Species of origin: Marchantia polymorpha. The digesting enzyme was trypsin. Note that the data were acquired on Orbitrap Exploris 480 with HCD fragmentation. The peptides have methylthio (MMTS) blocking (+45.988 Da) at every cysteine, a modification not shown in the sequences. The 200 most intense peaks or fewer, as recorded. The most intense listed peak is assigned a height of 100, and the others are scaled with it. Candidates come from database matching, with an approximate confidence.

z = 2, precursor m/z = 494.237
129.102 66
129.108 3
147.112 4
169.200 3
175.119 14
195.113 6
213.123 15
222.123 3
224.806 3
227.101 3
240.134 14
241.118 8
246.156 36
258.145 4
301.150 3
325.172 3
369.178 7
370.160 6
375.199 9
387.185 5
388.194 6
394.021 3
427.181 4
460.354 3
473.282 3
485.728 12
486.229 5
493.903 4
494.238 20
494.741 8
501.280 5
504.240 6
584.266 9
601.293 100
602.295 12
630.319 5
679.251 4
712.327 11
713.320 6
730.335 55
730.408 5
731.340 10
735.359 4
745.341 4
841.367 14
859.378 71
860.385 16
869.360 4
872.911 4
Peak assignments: y1+ (175.12); y2+ (246.16); y3+ (375.20); y4+ (504.24); y5+ (601.29); y5++ (301.15); y6+ (730.34); y7+ (859.38); b2+ (258.15); b3+ (387.19); y4-H2O+ (486.23); y5-NH3+ (584.27); y6-H2O+ (712.33); y7-H2O+ (841.37); b2-H2O+ (240.13); b2-NH3+ (241.12); b3-H2O+ (369.18); b3-NH3+ (370.16); parent-NH3++ (485.73); parent++ (494.24); int(EP) (227.10); int(PEEA) (427.18); parent++ M+1 (494.74); y5+ M+1 (602.30); y6+ M+1 (731.34); y7+ M+1 (860.39)
Sequence: KEEPEEAR
ID confidence: almost certain, 99%
Elemental formula: C40H66N12O17
Calculated monoisotopic mass: 986.4669 Da
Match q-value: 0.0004
Protein: Uncharacterized protein (AXG93_4486s1110, A0A176W938)